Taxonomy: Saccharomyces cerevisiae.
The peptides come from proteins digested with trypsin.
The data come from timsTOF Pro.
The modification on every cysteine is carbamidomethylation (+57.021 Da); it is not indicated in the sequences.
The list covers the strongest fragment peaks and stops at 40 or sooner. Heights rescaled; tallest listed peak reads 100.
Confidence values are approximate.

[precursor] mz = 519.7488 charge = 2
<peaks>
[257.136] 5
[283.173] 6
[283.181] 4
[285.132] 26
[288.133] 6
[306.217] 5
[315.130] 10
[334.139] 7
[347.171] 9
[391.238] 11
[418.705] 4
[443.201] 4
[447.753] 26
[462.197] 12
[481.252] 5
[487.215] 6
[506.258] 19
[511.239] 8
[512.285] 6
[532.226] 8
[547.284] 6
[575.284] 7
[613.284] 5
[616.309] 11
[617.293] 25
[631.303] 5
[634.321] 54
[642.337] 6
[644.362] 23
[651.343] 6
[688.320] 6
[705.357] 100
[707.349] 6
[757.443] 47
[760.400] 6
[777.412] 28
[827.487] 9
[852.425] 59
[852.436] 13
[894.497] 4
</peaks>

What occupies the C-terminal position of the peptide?
Residue: lysine (K).

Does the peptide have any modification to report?
No reportable modification.

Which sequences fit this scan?
- GEFAQDLMK - firm, 99%

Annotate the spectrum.
315.130 is internal AQD, 334.139 is b3, 347.171 is internal FAQ, 391.238 is y3, 462.197 is internal FAQD, 506.258 is y4, 511.239 is precursor-17^2+, 616.309 is y5-18, 617.293 is y5-17, 634.321 is y5, 705.357 is y6, 852.425 is y7

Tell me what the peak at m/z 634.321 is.
m/z 634.321 corresponds to y5, i.e. the last 5 residues (QDLMK), charge 1+.

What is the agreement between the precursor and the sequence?
Compared with the calculated m/z (519.7499), the error amounts to -2.1 ppm.